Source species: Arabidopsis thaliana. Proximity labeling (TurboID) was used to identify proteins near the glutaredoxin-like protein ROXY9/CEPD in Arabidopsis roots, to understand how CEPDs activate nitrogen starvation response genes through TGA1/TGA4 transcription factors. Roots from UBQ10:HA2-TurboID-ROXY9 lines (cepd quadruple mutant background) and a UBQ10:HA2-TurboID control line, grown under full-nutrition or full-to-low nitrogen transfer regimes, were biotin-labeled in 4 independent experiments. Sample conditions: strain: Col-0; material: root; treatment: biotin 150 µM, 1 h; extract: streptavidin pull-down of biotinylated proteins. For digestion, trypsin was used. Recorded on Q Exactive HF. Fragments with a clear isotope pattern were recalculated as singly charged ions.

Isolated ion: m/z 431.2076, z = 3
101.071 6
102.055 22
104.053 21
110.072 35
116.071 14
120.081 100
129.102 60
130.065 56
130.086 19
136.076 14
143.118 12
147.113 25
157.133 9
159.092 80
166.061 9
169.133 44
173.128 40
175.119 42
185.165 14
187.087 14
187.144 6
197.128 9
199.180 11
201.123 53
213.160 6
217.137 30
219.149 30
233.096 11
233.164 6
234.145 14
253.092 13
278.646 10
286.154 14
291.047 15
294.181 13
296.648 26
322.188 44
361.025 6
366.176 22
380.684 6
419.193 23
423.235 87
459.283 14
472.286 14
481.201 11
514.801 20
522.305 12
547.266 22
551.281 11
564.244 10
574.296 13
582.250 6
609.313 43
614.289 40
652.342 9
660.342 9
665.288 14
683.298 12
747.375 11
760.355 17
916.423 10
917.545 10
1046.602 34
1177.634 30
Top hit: DLHDTTWTFR
How sure: 99%
PTMs: none
Calculated monoisotopic mass: 1290.5993 Da
Precursor error: +1.3 ppm
Share of listed intensity explained: 41%
Backbone bonds with an ion: 7 of 9
Order not shown by the fragments: D1-H3
Assigned peaks: {"y1": 175.119, "y2": 322.188, "y3": 423.235, "y4": 609.313, "b3": 366.176, "b4": 481.201, "b5": 582.250, "b6": 683.298, "y4-17^2+": 296.648, "b5-18": 564.244, "b6-18": 665.288, "a2": 201.123, "internal HD": 253.092, "H immonium": 110.072, "F immonium": 120.081, "W immonium": 159.092}